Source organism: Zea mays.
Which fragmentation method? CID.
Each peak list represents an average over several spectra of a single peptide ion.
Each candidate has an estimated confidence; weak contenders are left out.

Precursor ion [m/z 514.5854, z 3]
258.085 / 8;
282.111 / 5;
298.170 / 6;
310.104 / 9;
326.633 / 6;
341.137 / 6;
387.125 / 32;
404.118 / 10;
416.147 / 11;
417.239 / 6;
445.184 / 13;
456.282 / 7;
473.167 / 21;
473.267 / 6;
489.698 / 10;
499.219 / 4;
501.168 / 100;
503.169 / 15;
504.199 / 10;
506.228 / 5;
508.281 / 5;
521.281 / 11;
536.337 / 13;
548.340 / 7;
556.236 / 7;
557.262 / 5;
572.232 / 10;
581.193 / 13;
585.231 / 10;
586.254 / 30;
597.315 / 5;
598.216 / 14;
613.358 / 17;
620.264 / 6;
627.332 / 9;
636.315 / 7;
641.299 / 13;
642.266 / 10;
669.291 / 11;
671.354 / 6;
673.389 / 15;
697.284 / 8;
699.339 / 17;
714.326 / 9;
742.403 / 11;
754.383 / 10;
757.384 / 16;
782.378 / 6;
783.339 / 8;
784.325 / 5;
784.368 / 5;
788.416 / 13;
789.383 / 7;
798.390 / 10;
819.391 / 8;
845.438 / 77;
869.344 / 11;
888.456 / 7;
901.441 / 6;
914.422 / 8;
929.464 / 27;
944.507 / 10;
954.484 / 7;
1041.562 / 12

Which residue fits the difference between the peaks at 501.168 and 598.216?
The gap is 97.048, which matches proline (P), residue mass 97.053.

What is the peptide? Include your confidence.
1. PC[+57.0215]ENPVGDHYLLK [99%]

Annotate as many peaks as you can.
b(2) (258.085) | int GDH (310.104) | int ENP (341.137) | b(3) (387.125) | int C[+57.0215]EN (404.118) | int DHY (416.147) | a(4) (473.167) | b(4) (501.168) | int PVGDH (506.228) | y(9)^2 (521.281) | y(4) (536.337) | b(5)-17 (581.193) | b(10)^2 (585.231) | b(5) (598.216) | a(6) (669.291) | y(5) (673.389) | b(6) (697.284) | y(12)-17^2 (714.326) | y(6) (788.416) | y(7) (845.438) | b(8) (869.344) | y(8) (944.507) | y(9) (1041.562)